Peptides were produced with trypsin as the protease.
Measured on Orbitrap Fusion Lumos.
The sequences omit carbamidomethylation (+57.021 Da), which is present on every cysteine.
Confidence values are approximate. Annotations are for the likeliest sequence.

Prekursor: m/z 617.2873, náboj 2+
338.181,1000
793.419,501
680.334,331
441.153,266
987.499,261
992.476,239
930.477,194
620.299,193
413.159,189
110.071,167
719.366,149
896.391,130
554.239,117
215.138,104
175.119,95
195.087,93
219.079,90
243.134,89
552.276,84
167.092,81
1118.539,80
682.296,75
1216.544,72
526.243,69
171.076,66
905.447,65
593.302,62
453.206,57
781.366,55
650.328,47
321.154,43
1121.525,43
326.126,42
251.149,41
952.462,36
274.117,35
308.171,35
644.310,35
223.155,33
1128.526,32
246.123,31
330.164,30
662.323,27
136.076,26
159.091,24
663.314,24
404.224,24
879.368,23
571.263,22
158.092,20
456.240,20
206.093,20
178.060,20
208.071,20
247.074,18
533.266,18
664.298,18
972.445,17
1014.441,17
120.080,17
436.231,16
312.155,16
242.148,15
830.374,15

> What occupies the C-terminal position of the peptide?
Arginine, i.e. R.

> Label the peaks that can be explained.
110.071 = imm. H; 136.076 = imm. Y; 158.092 = y1-NH3; 167.092 = int. GH-CO; 175.119 = y1; 195.087 = int. GH; 219.079 = a2; 223.155 = int. HL-CO; 242.148 = int. LQ; 247.074 = b2; 251.149 = int. HL; 308.171 = int. GHL; 321.154 = y2-NH3; 326.126 = int. MGH; 338.181 = y2; 413.159 = a4; 436.231 = int. GHLQ; 441.153 = b4; 453.206 = y3; 526.243 = a5; 552.276 = y4; 554.239 = b5; 662.323 = y5-H2O; 663.314 = y5-NH3; 680.334 = y5; 682.296 = b6; 781.366 = b7; 793.419 = y6; 879.368 = b8-NH3; 896.391 = b8; 930.477 = y7; 987.499 = y8; 1118.539 = y9

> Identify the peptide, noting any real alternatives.
1. DMGHLQVDYR: confident

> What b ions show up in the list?
b2, b4, b5, b6, b7 and b8.